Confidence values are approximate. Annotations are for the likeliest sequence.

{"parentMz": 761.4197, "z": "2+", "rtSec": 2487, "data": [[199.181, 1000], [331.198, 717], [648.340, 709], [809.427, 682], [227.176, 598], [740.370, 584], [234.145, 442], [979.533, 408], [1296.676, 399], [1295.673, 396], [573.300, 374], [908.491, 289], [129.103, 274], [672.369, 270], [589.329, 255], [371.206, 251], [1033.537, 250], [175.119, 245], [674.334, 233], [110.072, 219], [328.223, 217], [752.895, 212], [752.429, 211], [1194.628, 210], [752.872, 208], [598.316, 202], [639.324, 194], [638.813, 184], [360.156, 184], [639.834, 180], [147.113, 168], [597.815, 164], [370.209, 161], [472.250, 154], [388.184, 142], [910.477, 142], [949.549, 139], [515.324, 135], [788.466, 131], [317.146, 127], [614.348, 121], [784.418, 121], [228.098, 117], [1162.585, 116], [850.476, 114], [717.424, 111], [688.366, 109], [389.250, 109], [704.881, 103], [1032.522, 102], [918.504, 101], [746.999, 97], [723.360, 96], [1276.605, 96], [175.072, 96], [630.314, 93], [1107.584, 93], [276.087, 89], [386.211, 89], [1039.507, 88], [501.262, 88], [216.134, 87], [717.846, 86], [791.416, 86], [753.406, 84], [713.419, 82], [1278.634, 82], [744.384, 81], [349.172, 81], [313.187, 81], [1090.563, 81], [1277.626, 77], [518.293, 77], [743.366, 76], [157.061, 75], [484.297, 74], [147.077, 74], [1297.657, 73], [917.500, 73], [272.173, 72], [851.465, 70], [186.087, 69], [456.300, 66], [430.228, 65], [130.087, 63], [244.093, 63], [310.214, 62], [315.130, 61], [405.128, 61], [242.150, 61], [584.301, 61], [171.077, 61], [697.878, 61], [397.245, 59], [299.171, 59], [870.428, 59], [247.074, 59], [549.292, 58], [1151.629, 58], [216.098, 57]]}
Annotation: {"110.072": "imm. H", "129.103": "y1-H2O", "130.087": "y1-NH3", "147.113": "y1", "199.181": "a2", "216.098": "internal SQ", "216.134": "y2-H2O", "227.176": "b2", "234.145": "y2", "299.171": "internal QAV", "310.214": "b3-H2O", "317.146": "internal TSQ", "328.223": "b3", "371.206": "y3", "388.184": "internal TSQA", "397.245": "b4-H2O", "430.228": "internal ITSQ", "472.250": "y4", "573.300": "y5", "597.815": "y11^2", "598.316": "y11^2 M+1", "614.348": "b6", "648.340": "y12^2", "672.369": "y6", "688.366": "b13^2", "704.881": "y13^2", "713.419": "b7", "791.416": "y7-H2O", "809.427": "y7", "850.476": "b8", "908.491": "y8", "949.549": "b9", "979.533": "y9", "1090.563": "y10-NH3", "1107.584": "y10", "1194.628": "y11", "1278.634": "y12-NH3", "1295.673": "y12", "1296.676": "y12 M+1"}
Sequences that fit:
1. LITSQAVHVTTHSK | almost certain
PTMs: none
Precursor error: -4.1 ppm
Matched intensity: 54%
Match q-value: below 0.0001
Precursor neutral mass: 1520.825 Da
Order not shown by the fragments: none
Likely also present: SSANEDEAKAETIR (2+, m/z 760.86): b2 175.072, y1 175.119, y3 389.250, y4 518.293, y5 589.329, y6 717.424, y7 788.466, y8 917.500

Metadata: The study's record names Homo sapiens and Mus musculus. Cleavage enzyme: trypsin. Mass spectrometer used: Q Exactive.